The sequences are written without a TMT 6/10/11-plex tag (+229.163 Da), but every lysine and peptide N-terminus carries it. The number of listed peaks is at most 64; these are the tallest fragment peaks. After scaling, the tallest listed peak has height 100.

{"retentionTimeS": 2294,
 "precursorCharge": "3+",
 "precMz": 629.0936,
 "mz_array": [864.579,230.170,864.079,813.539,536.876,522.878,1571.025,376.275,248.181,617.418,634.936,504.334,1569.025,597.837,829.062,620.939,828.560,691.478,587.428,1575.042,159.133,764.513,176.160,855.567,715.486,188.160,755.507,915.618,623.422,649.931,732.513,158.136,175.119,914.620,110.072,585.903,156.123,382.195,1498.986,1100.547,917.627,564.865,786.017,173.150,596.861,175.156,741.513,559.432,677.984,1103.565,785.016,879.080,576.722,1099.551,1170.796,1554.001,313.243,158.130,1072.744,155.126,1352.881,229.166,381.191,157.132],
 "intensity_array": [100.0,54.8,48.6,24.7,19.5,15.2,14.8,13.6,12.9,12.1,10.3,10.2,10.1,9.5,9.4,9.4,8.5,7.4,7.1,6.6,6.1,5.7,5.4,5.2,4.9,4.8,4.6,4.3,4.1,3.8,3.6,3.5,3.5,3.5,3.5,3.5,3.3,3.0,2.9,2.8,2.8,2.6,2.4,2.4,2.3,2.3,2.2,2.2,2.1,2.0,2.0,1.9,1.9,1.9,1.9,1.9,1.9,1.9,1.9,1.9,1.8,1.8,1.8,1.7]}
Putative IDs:
- KQKPVLQK - confident, 99%
Modifications: only the fixed ones; Chemical formula: C76[13C]16H161N17[15N]4O19; Monoisotopic mass: 1884.2696 Da; Explained intensity: 35%; Backbone bonds with an ion: 6 of 7; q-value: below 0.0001; Protein match: 2-oxoglutarate dehydrogenase complex component E1 (OGDH, F6WSE2); Organism: Equus caballus; Observed mass: 1884.259 Da; Order not shown by the fragments: P4-V5
Fragment ions: {"cleaved tag": 230.170, "y1": 376.275, "y2": 504.334, "b3^2": 536.876, "a1": 559.432, "y6^2": 585.903, "b1": 587.428, "y3": 617.418, "p-17^3": 623.422, "b5^2": 634.936, "y7^2": 649.931, "b6^2": 691.478, "b2": 715.486, "b7^2": 755.507, "y5": 813.539, "b3": 1072.744, "y6": 1170.796}

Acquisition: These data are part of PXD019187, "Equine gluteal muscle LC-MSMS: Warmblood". Species of origin: Equus caballus. Recorded for this sample: strain: Warmblood; material: gluteus medius muscle; mixed groups: myofibrillar myopathy and control horses in one TMT10 set; extract: RIPA buffer protein extract, tryptic peptides. Proteolysis was carried out with trypsin. The peptides were measured on Q Exactive HF.